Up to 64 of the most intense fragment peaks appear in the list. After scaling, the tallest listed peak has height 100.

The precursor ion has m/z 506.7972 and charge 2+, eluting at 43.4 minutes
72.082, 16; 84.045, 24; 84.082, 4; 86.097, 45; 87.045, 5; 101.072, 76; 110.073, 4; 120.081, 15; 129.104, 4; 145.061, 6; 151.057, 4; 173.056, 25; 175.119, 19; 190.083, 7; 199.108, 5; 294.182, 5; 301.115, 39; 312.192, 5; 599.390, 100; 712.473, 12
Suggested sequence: GDQLPTLLR (99%)
Intensity explained: 86%
Fragment ions: 175.119 is y1, 599.390 is y5, 712.473 is y6, 173.056 is b2, 301.115 is b3, 145.061 is a2, 199.108 is PT internal, 294.182 is LPT-H2O internal, 312.192 is LPT internal, 84.045 is imm. Q-NH3, 86.097 is imm. L/I, 101.072 is imm. Q

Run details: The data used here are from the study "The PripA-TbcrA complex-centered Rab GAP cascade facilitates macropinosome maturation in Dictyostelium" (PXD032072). Sample species: Dictyostelium discoideum. The protein sample was treated with trypsin for digestion. Fragmentation was carried out by HCD, with Q Exactive as the instrument.